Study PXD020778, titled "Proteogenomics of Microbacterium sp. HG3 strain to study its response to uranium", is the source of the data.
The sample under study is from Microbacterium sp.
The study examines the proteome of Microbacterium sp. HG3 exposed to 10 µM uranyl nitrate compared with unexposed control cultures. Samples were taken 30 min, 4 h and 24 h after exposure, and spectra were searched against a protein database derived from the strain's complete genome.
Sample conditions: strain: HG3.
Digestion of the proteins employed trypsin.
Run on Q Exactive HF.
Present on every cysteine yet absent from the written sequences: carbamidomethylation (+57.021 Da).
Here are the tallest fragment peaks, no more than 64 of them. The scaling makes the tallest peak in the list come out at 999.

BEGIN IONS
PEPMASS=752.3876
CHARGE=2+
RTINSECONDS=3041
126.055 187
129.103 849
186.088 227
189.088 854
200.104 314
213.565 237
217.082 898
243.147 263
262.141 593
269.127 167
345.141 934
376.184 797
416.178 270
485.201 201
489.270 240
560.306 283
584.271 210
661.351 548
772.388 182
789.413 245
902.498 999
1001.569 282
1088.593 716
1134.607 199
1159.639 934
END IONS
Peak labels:
- 262.141: y2 +KD
- 376.184: y3 +N
- 489.270: y4 +L
- 560.306: y5 +A
- 661.351: y6 +T
- 789.413: y7 +Q
- 902.498: y8 +L
- 1001.569: y9 +V
- 1088.593: y10 +S
- 1159.639: y11 +A
- 217.082: b2 +SE
- 345.141: b3 +Q
- 416.178: b4 +A
- 772.388: y7-NH3
- 485.201: b5-H2O
- 584.271: b6-H2O
- 189.088: a2
- 200.104: int(QA)
- 243.147: int(NK)
Candidate: SEQASVLQTALNKD - 99%
Elemental formula: C62H106N18O25 | Cleavages seen: 11 of 13 | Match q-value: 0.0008 | Source protein: 50S ribosomal protein L23 (rplW, A0ACD4B480) | Cleavage: one end was not made by the enzyme